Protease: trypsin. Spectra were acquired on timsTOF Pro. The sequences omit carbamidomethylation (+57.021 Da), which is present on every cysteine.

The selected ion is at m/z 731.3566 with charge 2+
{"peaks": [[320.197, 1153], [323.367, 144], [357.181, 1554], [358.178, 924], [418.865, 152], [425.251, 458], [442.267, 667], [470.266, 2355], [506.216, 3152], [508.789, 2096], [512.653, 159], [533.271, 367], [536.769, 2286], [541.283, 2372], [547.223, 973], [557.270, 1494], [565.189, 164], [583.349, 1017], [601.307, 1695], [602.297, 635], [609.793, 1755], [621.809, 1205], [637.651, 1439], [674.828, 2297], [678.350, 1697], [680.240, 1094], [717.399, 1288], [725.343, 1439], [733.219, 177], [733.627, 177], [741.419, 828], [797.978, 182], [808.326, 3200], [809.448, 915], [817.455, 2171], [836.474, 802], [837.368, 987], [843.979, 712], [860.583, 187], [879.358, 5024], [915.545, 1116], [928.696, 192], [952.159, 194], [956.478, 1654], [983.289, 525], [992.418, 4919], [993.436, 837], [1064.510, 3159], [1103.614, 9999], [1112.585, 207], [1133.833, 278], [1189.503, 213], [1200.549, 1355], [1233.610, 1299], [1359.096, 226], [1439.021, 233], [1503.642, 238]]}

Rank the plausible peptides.
IDQIIADCRDDK
How sure: 99%

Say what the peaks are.
357.181 [b3]; 442.267 [a4]; 470.266 [b4]; 533.271 [y4]; 583.349 [b5]; 674.828 [y11²⁺]; 808.326 [y6]; 879.358 [y7]; 1200.549 [b10]; 1233.610 [y10]

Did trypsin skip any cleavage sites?
1 missed, following R9.

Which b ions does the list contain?
b3, b4, b5 and b10.